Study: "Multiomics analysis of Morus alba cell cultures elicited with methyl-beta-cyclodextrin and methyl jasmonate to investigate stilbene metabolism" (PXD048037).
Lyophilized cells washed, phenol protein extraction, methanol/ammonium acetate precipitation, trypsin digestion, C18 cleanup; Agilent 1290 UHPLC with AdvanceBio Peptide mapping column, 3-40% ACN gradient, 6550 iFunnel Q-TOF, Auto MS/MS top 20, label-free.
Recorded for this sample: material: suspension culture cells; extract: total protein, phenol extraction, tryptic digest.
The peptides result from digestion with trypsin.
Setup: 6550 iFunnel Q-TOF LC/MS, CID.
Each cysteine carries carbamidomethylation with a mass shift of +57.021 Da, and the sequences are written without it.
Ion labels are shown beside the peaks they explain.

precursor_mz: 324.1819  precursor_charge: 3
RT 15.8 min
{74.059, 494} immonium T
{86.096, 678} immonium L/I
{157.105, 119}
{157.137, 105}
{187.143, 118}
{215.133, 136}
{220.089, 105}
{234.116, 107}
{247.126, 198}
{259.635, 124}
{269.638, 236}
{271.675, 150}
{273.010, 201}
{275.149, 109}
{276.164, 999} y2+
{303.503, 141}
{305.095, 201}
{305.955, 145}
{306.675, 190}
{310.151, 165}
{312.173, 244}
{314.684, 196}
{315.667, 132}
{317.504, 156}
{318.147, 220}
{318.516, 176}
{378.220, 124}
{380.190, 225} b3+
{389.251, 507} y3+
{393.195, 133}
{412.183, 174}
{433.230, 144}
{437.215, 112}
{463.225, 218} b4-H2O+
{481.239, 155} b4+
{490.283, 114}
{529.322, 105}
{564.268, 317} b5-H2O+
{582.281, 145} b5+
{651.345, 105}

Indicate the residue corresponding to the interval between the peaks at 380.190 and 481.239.
The distance between the peaks is 101.049, which fits the residue mass of threonine (T), 101.048.

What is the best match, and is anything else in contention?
{"HIETTITR": "strong, 90%"}

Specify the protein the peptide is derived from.
Stromal 70 kDa heat shock-related protein (L484_002330, W9R0D5, Morus notabilis), residues 355 to 362; it is shared, with other genes numbering 1.

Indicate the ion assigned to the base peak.
m/z 276.164 is identified as y2+, representing the last 2 residues (TR), charge 1+.

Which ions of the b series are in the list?
b3, b4 and b5.